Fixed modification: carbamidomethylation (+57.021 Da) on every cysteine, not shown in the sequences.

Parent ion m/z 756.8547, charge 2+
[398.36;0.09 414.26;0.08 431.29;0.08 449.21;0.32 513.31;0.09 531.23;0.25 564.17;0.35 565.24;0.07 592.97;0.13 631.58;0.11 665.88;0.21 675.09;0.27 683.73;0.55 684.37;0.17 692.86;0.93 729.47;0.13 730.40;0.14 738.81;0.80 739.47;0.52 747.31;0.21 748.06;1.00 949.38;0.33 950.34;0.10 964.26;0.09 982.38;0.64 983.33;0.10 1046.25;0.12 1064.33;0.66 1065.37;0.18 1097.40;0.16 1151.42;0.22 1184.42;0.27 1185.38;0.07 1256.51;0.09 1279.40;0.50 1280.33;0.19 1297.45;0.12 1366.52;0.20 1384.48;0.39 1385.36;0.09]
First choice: KSLSDSESDDSKSK
How sure: 90%
Competing matches: none in contention
Modified residues: none; Formula: C59H101N17O29; Calculated monoisotopic mass: 1511.6951 Da; Share of listed intensity explained: 74%; Bonds covered: 11 of 13; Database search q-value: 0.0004; From protein: Chromobox protein homolog 3 (CBX3, Q13185); Location: 92-105; Residues the ladder does not order: S6-E7, S8-D9
Fragment assignments: 431.29 = y4-H2O, 449.21 = y4, 513.31 = b5-H2O, 531.23 = b5, 564.17 = y5, 565.24 = y5 M+1, 592.97 = y11^2, 683.73 = b13^2 or y13-H2O^2, 692.86 = y13^2, 747.31 = b7, 748.06 = precursor-H2O^2, 949.38 = b9, 950.34 = b9 M+1, 982.38 = y9, 983.33 = y9 M+1, 1064.33 = b10, 1065.37 = b10 M+1, 1097.40 = y10, 1151.42 = b11, 1184.42 = y11, 1185.38 = y11 M+1, 1279.40 = b12, 1280.33 = b12 M+1, 1297.45 = y12, 1366.52 = b13, 1384.48 = y13, 1385.36 = y13 M+1

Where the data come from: Sample source (organism): Homo sapiens. Experimental condition: material: cultured cells; health: colorectal cancer; mixed cell lines: SW480 (non-metastatic) and SW620 (metastatic). Digestion enzyme: trypsin. Measured on LTQ Orbitrap Velos. The fragment scans are low resolution (about ±0.5 m/z).